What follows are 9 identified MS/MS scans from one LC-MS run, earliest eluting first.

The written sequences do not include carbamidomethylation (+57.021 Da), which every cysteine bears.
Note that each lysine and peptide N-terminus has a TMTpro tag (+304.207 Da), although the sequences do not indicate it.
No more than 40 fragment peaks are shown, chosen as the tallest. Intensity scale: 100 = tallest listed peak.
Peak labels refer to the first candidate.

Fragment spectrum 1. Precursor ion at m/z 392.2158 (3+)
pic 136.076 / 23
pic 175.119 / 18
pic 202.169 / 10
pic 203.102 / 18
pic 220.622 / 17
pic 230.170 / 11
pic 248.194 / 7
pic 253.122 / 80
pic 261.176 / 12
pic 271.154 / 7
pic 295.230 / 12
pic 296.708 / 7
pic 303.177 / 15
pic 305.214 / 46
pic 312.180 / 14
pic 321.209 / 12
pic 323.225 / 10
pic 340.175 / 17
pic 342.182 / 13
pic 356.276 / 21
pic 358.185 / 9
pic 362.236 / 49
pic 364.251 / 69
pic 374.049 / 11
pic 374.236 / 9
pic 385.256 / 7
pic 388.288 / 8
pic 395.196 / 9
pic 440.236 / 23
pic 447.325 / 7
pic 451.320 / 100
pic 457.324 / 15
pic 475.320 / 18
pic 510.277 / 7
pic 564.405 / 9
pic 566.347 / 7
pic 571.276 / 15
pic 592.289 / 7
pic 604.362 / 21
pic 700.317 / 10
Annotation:
175.119 → y1 +R
303.177 → y2 +Q
440.236 → y3 +H
220.622 → y3^2+
571.276 → y4 +M
700.317 → y5 +E
362.236 → b1 +G
475.320 → b2 +I
604.362 → b3 +E
447.325 → a2
305.214 → intact tag
Ranked matches:
* GIEMHQR - 99%
Modified residues: only the fixed ones
Intensity explained: 31%
Order not fixed by the main ion series: none

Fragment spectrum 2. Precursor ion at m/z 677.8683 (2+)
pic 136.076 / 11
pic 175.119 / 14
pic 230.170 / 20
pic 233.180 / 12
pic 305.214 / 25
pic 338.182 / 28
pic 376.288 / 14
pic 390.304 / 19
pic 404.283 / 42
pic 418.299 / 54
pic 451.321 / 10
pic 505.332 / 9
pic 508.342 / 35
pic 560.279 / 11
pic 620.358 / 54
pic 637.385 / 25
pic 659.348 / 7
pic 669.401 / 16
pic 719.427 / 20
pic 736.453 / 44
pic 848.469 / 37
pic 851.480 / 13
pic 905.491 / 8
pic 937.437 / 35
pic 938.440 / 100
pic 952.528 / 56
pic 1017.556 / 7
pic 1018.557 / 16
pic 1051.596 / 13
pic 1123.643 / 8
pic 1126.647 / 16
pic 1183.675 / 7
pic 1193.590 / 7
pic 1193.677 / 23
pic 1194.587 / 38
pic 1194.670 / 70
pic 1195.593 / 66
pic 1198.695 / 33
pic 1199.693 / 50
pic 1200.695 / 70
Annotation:
175.119 → y1 +R
338.182 → y2 +Y
937.437 → y9
418.299 → b1 +L
1017.556 → b8
390.304 → a1
136.076 → imm. Y
305.214 → intact tag
Ranked matches:
* LPGASSAEYR - 90%
Modified residues: only the fixed ones
Intensity explained: 17%
Order not fixed by the main ion series: P2-E8

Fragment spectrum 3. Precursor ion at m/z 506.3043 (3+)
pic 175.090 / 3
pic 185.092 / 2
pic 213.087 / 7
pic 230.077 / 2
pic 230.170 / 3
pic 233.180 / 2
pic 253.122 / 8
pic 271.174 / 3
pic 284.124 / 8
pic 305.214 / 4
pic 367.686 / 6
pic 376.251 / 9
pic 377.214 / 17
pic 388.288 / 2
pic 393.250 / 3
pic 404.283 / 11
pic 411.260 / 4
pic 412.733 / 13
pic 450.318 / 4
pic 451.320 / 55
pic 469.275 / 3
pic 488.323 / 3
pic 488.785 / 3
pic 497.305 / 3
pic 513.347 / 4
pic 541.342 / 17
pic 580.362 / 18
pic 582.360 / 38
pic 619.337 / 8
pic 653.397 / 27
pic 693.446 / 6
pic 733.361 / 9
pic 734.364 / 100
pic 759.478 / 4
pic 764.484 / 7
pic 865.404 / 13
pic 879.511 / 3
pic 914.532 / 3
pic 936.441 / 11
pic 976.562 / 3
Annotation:
451.320 → y1 +K
580.362 → y2 +E
693.446 → y3 +L
976.562 → y6 +APD
488.785 → y6^2+
404.283 → b1 +V
541.342 → b2 +H
271.174 → b2^2+
412.733 → b5^2+ +APD
469.275 → b6^2+ +L
513.347 → a2
284.124 → internal APD
305.214 → intact tag
Ranked matches:
* VHAPDLEK - 95%
Modified residues: only the fixed ones
Intensity explained: 33%
Order not fixed by the main ion series: A3-D5

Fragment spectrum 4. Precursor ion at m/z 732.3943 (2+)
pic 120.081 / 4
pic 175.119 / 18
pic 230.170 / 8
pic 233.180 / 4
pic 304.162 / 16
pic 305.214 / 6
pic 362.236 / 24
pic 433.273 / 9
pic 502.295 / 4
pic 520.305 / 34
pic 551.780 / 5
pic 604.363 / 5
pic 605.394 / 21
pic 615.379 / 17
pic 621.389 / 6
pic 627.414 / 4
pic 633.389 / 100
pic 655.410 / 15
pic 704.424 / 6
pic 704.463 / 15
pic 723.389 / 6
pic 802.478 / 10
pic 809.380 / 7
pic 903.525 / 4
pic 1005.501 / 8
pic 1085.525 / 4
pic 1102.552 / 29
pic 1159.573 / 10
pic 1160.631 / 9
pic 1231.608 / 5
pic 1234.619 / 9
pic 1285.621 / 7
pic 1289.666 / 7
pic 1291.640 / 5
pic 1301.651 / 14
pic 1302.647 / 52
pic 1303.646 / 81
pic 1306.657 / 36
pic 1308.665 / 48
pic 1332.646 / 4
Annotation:
175.119 → y1 +R
304.162 → y2 +E
809.380 → y6
1005.501 → y8 +PV
1102.552 → y9 +P
551.780 → y9^2+
362.236 → b1 +G
655.410 → b4 +PPV
802.478 → b5 +F
903.525 → b6 +T
1160.631 → b8 +QE
1289.666 → b9 +E
1085.525 → y9-NH3
627.414 → a4
723.389 → prec-H2O^2+
120.081 → imm. F
305.214 → intact tag
Ranked matches:
* GPPVFTQEER - 99%
Modified residues: only the fixed ones
Intensity explained: 26%
Order not fixed by the main ion series: P3-V4, Q7-E8

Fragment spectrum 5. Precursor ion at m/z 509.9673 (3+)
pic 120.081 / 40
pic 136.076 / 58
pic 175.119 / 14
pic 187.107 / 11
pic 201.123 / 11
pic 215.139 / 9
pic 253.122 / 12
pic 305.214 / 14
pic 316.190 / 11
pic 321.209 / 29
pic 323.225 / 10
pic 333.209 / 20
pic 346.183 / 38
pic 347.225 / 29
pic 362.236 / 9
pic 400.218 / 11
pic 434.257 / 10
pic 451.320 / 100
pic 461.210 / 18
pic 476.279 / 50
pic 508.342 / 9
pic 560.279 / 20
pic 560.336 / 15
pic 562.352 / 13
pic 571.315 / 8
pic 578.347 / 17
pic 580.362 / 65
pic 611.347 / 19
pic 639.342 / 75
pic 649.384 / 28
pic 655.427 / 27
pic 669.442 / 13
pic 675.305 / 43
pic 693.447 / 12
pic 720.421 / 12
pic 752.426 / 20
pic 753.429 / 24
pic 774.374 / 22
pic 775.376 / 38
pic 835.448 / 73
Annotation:
451.320 → y1 +K
580.362 → y2 +E
693.447 → y3 +L
347.225 → y3^2+
578.347 → b3 +SVS
649.384 → b4 +A
720.421 → b5 +A
835.448 → b6 +D
562.352 → y2-H2O
560.336 → b3-H2O
305.214 → intact tag
Ranked matches:
* SVSAADLEK - 99%
Modified residues: only the fixed ones
Intensity explained: 36%
Order not fixed by the main ion series: S1-S3
Probable second peptide in the scan: GNYLVDVDGNR (3+), giving y1 175.119, y3 346.183, y4 461.210, b2 476.279, y5 560.279, b3 639.342, y6 675.305, b4 752.426, y7 774.374

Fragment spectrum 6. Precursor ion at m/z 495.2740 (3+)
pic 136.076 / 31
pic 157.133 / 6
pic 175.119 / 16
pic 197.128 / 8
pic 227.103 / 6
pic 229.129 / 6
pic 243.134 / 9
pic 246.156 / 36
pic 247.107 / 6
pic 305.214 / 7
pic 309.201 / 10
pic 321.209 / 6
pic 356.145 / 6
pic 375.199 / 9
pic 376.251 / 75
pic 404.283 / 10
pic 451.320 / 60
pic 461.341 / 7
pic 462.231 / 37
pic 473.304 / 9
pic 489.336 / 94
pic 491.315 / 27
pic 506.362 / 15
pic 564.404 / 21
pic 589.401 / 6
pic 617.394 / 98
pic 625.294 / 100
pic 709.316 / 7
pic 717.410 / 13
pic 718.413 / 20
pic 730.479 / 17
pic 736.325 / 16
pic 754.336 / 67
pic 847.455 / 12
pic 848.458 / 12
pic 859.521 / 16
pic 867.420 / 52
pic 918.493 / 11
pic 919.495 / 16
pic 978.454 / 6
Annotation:
175.119 → y1 +R
246.156 → y2 +A
375.199 → y3 +E
462.231 → y4 +S
625.294 → y5 +Y
754.336 → y6 +E
867.420 → y7 +L
376.251 → b1 +A
489.336 → b2 +I
617.394 → b3 +Q
730.479 → b4 +L
859.521 → b5 +E
229.129 → y2-NH3
736.325 → y6-H2O
978.454 → y8-NH3
461.341 → a2
589.401 → a3
243.134 → internal LE
136.076 → imm. Y
305.214 → intact tag
Ranked matches:
* AIQLEYSEAR - 99%
Modified residues: only the fixed ones
Intensity explained: 71%
Order not fixed by the main ion series: none

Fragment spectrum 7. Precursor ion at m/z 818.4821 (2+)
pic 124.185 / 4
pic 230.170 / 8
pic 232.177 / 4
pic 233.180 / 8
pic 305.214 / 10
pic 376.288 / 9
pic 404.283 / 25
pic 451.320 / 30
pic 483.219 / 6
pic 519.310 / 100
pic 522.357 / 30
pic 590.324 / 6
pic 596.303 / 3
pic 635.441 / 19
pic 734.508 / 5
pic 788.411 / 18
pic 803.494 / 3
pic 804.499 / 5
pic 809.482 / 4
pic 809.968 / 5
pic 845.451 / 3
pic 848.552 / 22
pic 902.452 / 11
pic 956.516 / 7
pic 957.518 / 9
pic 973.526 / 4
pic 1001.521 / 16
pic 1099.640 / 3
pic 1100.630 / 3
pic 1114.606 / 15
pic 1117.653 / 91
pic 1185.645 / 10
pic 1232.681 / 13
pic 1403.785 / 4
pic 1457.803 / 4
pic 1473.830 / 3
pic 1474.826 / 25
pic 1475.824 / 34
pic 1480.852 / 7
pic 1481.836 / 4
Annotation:
451.320 → y1 +K
522.357 → y2 +A
635.441 → y3 +I
734.508 → y4 +V
848.552 → y5 +N
1117.653 → y8 +PGD
1232.681 → y9 +D
404.283 → b1 +V
519.310 → b2 +D
788.411 → b5 +PGD
902.452 → b6 +N
1001.521 → b7 +V
1114.606 → b8 +I
1185.645 → b9 +A
1099.640 → y8-H2O
1100.630 → y8-NH3
376.288 → a1
973.526 → a7
809.482 → prec-H2O^2+
809.968 → prec-NH3^2+
483.219 → internal PGDNV
596.303 → internal PGDNVI
305.214 → intact tag
Ranked matches:
* VDPGDNVIAK - 99%
Modified residues: only the fixed ones
Intensity explained: 77%
Order not fixed by the main ion series: P3-D5

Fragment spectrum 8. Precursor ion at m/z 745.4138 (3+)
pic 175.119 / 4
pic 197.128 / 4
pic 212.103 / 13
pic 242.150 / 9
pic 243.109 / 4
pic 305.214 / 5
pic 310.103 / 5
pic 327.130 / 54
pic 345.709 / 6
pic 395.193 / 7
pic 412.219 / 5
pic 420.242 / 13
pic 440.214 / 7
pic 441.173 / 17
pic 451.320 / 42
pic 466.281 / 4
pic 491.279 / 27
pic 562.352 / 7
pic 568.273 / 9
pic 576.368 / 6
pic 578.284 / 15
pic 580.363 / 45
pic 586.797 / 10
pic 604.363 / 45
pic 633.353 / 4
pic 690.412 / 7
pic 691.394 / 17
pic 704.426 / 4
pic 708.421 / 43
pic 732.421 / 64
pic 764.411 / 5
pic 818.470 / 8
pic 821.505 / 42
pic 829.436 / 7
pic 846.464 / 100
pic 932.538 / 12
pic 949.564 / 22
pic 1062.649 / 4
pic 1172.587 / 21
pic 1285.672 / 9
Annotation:
451.320 → y1 +K
580.363 → y2 +E
708.421 → y3 +Q
821.505 → y4 +L
949.564 → y5 +Q
1062.649 → y6 +I
420.242 → b1 +D
491.279 → b2 +A
604.363 → b3 +I
732.421 → b4 +Q
846.464 → b5 +N
1172.587 → b8 +PND
1285.672 → b9 +I
562.352 → y2-H2O
690.412 → y3-H2O
691.394 → y3-NH3
345.709 → y3-H2O^2+
932.538 → y5-NH3
466.281 → y5-H2O^2+
829.436 → b5-NH3
576.368 → a3
704.426 → a4
818.470 → a5
212.103 → internal NP
242.150 → internal IQ
243.109 → internal QN
327.130 → internal PND
440.214 → internal PNDI
441.173 → internal NPND
568.273 → internal PNDIQ
305.214 → intact tag
Ranked matches:
* DAIQNPNDIQLQEK - 99%
Modified residues: only the fixed ones
Intensity explained: 92%
Order not fixed by the main ion series: P6-D8

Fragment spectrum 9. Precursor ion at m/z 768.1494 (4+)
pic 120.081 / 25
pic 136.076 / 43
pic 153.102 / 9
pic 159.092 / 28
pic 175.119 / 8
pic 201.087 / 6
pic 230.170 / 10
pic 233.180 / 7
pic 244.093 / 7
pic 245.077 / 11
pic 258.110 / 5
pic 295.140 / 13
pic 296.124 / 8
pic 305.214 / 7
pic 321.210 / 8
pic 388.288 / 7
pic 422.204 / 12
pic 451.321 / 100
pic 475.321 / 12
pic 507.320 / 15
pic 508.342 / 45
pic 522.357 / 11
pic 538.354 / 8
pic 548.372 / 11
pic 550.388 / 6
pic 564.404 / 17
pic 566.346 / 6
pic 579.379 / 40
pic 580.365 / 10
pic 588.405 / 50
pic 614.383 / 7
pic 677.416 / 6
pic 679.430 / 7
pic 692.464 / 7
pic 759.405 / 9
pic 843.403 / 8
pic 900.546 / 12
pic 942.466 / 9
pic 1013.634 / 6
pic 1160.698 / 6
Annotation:
451.321 → y1 +K
508.342 → y2 +G
579.379 → y3 +A
692.464 → y4 +L
475.321 → b2 +GI
588.405 → b3 +I
900.546 → b6 +PTN
1013.634 → b7 +L
1160.698 → b8 +F
244.093 → internal QD
245.077 → internal DE
120.081 → imm. F
305.214 → intact tag
Ranked matches:
* GIIPTNLFLQDEDEDEDELAGK - 90%
Modified residues: only the fixed ones
Intensity explained: 53%
Order not fixed by the main ion series: G1-I2, P4-N6, L9-E18

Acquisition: Sampled organism(s): Mus musculus. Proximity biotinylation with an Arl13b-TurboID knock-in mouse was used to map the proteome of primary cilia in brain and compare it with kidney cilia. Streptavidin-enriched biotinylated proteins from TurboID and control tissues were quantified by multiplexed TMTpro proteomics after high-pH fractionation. The sample: extract: streptavidin-enriched biotinylated proteins; fraction: fraction 4. Cleavage enzyme: trypsin. Fragmentation | HCD.